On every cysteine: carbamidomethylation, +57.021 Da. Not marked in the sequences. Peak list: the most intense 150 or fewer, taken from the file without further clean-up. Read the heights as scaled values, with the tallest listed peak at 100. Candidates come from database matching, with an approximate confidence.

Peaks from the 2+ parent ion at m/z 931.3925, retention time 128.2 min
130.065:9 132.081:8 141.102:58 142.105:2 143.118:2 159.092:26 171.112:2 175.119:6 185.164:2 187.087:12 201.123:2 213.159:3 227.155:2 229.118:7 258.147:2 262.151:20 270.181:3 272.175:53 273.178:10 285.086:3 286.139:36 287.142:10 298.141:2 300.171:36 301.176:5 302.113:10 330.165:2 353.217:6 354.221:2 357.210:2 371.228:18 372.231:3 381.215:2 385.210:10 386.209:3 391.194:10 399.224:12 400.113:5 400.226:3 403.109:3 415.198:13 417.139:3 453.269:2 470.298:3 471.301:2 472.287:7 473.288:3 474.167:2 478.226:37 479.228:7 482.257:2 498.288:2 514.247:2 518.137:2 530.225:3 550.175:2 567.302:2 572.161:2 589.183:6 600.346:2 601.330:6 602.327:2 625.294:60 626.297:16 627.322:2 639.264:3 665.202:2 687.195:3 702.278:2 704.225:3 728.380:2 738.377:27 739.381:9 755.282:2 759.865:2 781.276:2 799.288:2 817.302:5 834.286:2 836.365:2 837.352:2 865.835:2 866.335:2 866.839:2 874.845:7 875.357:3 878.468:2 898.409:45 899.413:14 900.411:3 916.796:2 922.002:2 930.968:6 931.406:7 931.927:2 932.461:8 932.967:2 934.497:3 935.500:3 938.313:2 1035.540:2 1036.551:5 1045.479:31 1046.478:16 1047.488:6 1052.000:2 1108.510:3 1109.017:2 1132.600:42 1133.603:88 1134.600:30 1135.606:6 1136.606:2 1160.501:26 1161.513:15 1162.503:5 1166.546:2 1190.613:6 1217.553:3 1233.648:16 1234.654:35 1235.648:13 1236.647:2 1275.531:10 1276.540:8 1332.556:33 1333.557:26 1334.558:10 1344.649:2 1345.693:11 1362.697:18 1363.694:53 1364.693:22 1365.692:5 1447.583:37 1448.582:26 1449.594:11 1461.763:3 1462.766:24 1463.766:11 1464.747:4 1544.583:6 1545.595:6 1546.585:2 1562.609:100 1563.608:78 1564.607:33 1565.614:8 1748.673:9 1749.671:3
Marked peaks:
ion	m/z
y1	175.119
y2	262.151
y3	391.194
y4	478.226
y5	625.294
y6	738.377
y7	898.409
y8	1045.479
y9	1160.501
y10	1275.531
y11	1332.556
y12	1447.583
y13	1562.609
y14	1748.673
y14++	874.845
b2	300.171
b3	415.198
b4	530.225
b6	702.278
b7	817.302
y13-H2O	1544.583
y14-H2O++	865.835
b7-H2O	799.288
a2	272.175
int. WD	302.113
int. DDGD	403.109
int. WDD	417.139
W immonium	159.092
a2 iso1	273.178
b2 iso1	301.176
y4 iso1	479.228
y5 iso1	626.297
y6 iso1	739.381
y14-H2O++ iso1	866.335
y14-H2O++ iso2	866.839
y7 iso1	899.413
y7 iso2	900.411
y8 iso1	1046.478
y8 iso2	1047.488
y9 iso1	1161.513
y10 iso1	1276.540
y11 iso1	1333.557
y11 iso2	1334.558
y12 iso1	1448.582
y12 iso2	1449.594
y13-H2O iso1	1545.595
y13-H2O iso2	1546.585
y13 iso1	1563.608
y13 iso2	1564.607
y13 iso3	1565.614
y14 iso1	1749.671
Peptide matches:
1. IWDDGDDFCIFSESR (0.99)
Modified residues: only the fixed ones; Formula: C81H112N20O29S; Precursor mass error: +4.3 ppm; From protein: Putative ATP-dependent RNA helicase DHX57 (DHX57, Q6P158); Protein positions: 57-71; Taxon: Homo sapiens; Order not fixed by the main ion series: none

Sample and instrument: Sample from Homo sapiens. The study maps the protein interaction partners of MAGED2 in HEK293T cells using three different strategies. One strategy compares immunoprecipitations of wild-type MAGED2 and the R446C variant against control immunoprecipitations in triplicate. The digestion used trypsin. Which fragmentation method? HCD.